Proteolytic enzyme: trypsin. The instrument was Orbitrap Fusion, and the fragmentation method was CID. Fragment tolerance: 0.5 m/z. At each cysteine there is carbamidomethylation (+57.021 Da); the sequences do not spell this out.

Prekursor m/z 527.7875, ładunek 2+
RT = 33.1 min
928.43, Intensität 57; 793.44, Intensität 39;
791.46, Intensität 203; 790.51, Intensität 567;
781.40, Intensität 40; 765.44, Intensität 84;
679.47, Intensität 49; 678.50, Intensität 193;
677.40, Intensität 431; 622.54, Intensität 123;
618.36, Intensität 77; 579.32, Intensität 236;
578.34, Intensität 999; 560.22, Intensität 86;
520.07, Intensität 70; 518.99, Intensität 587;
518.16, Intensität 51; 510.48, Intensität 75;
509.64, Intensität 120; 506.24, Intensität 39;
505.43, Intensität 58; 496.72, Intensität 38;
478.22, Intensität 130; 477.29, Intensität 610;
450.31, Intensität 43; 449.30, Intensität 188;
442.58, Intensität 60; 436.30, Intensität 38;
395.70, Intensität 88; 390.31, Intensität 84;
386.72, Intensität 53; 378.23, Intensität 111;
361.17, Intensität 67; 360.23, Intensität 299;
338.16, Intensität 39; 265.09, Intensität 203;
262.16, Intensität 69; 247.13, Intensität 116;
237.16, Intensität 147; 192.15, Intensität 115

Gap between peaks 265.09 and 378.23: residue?
The interval measures 113.14 and matches leucine or isoleucine (L/I), residue mass 113.08.

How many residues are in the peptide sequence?
A total of 9 residues.

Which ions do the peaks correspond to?
y2 (262.16), y3 (390.31), y4 (477.29), y5 (578.34), y6 (677.40), y7 (790.51), y7²⁺ (395.70), b2 (265.09), b3 (378.23), b7 (793.44), y7-H2O²⁺ (386.72), b2-H2O (247.13), b3-H2O (360.23), a2 (237.16), a4 (449.30), a7 (765.44), y5-H2O or b5-H2O (560.22), prec-H2O²⁺ (518.99), y4 M+1 (478.22), y5 M+1 (579.32), y6 M+1 (678.50), y7 M+1 (791.46)

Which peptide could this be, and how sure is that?
YTLVTSQSR
How sure: 0.99

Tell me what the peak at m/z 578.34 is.
Ion y5 is the peak at m/z 578.34: the last 5 residues (TSQSR), charge 1+.